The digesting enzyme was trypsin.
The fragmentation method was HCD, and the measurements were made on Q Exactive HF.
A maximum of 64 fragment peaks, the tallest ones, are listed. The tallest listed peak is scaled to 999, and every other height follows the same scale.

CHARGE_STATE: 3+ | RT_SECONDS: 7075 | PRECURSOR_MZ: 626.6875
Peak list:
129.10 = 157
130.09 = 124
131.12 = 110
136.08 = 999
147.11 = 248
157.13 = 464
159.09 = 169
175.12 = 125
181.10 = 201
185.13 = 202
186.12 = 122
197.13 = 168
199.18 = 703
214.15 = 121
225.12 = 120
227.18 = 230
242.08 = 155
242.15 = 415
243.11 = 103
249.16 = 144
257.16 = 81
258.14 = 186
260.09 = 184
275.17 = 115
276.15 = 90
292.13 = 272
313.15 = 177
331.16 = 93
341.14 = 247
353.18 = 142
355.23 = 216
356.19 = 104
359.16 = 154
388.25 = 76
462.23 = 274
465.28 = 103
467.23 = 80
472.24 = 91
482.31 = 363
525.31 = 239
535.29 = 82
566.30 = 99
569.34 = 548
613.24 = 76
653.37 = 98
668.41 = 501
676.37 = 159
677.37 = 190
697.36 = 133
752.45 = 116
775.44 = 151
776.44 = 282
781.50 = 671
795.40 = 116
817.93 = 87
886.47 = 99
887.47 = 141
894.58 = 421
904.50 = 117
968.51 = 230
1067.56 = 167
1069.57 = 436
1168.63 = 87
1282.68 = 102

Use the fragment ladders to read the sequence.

Precursor m/z = 626.6875, charge = 3+, neutral mass = 1877.041 Da.

From a start of water plus a proton (19.018), the y ions read from the C-terminal end:
y1 147.11: +128.09 = K
y2 275.17: +128.06 = Q
y3 388.25: +113.08 = L/I
y4 525.31: +137.06 = H
y5 653.37: +128.06 = Q
y6 752.45: +99.08 = V
y8 968.51: +216.06 = a gap that could be D + T, or E + S
y9 1069.57: +101.06 = T
y10 1168.63: +99.06 = V
y11 1282.68: +114.05 = N
Mass difference, last y ion to MH+: 595.37 = an unresolved gap

In the b series, reading runs from the N-terminus and begins at a proton (1.007):
b2 227.18: +226.17 = tentatively L/I + L/I
b3 355.23: +128.05 = Q

Across the two ladders, b 355.23 to the complement of y 1282.68: 241.15 = a gap that could be L/I + Q

Combined: [226.17 Da]Q[241.15 Da]NVT[216.06 Da]VQHLQK. These steps give only the mass of each gap. L = Leu or Ile.

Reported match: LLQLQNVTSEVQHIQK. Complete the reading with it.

- LL: calculated 226.168, observed 226.17
- LQ: calculated 241.143, observed 241.15
- SE: calculated 216.075, observed 216.06
Calculated mass 1877.037 Da; observed 1877.041 Da.

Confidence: 0.99
Fragment matches: 129.10: y1-H2O; 130.09: y1-NH3; 147.11: y1; 199.18: a2; 227.18: b2; 257.16: y2-H2O; 258.14: y2-NH3; 275.17: y2; 355.23: b3; 356.19: internal-LQN; 388.25: y3; 525.31: y4; 535.29: y9(2+); 653.37: y5; 697.36: y12-NH3(2+); 752.45: y6; 817.93: y14-NH3(2+); 968.51: y8; 1069.57: y9; 1168.63: y10; 1282.68: y11
Probably co-isolated: GDSVILVSPPIR (2+, m/z 626.87): 175.12: y1; 260.09: b3; 359.16: b4; 472.24: b5; 482.31: y4; 569.34: y5; 668.41: y6; 781.50: y7; 894.58: y8